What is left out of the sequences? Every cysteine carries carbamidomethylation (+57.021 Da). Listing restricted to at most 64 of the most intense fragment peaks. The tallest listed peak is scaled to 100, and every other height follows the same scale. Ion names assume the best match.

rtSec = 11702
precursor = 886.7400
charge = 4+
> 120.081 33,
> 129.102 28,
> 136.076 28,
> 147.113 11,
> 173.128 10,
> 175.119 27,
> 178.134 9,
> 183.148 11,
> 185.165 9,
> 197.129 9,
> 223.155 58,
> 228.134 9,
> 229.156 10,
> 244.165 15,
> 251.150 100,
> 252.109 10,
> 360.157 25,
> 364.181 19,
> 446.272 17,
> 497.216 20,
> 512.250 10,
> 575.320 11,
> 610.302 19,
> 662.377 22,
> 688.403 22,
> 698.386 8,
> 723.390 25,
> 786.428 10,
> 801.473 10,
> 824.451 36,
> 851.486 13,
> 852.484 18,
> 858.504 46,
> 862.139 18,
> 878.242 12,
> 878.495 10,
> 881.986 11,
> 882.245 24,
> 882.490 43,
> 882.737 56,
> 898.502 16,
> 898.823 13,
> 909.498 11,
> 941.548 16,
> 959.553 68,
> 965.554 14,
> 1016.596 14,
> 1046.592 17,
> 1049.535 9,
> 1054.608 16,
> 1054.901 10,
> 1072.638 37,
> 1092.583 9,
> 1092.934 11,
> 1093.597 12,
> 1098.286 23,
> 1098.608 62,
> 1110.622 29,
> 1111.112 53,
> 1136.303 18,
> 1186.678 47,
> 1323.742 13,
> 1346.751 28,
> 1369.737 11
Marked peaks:
  136.076 imm. Y
  175.119 y1
  223.155 a2
  228.134 internal NL
  251.150 b2
  252.109 internal HN
  360.157 internal LMD
  364.181 b3-H2O
  446.272 y4
  497.216 b4
  575.320 y5
  610.302 b5
  662.377 y12++
  688.403 y6
  723.390 b6
  786.428 b20+++
  801.473 y7
  824.451 b21+++
  851.486 b7
  852.484 b7 M+1
  858.504 y8
  862.139 b22+++
  881.986 precursor-H2O++++
  882.245 precursor-NH3++++
  882.490 precursor-NH3++++ M+1
  882.737 precursor-NH3++++ M+2
  941.548 y9-H2O
  959.553 y9
  1046.592 b18++
  1054.608 y28+++
  1072.638 y10
  1098.286 y29+++
  1110.622 b19++
  1186.678 y11
  1323.742 y12
  1346.751 y24++
First choice: HLMDLLKPELVRPATTLYQHNLTGILETAVR isolated at M+1
Reliability: fairly high, 90%
PTMs: none; Formula: C159H264N44O45S; Theoretical neutral mass: 3541.9443 Da; Explained intensity: 69%; Backbone bonds with an ion: 17 of 30; Taxon: Homo sapiens; Precursor neutral mass: 3542.931 Da (M+1 peak)

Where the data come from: Species of origin: Homo sapiens. Recorded for this sample: run type: fraction series; strain: HEK293; material: cells; dose: 250 µg peptide; fraction: 06. enzyme=trypsin. Fragmentation technique: HCD.